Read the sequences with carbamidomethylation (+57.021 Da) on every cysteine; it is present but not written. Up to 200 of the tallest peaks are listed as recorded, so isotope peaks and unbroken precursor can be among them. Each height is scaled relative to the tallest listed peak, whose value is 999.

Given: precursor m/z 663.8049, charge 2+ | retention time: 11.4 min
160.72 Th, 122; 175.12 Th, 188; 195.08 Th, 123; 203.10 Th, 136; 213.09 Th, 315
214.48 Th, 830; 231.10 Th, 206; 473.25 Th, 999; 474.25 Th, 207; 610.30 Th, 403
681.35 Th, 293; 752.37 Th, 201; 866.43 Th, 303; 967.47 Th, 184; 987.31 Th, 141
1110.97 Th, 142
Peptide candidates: {"ETETNAAHPNSR": "99%"}
Molecular formula: C52H83N19O22; Precursor error: -0.6 ppm; Backbone bonds with an ion: 8 of 11; From protein: Phosphoenolpyruvate carboxykinase [GTP] (pckG, P9WIH3); Species: Mycobacterium tuberculosis; Precursor neutral mass: 1325.595 Da
Ions assigned:
  473.25 y4
  610.30 y5
  213.09 b2-H2O
  866.43 y8
  681.35 y6
  231.10 b2
  752.37 y7
  175.12 y1
  967.47 y9
  203.10 a2

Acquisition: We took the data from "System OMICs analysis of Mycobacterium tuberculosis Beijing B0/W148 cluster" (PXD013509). In terms of species, the sample is from Mycobacterium tuberculosis. Experimental condition: material: cells; medium: Middlebrook 7H9 with OADC; extract: whole-cell lysate, in-gel trypsin digest. Cleavage enzyme: trypsin. Spectrometer: Q Exactive.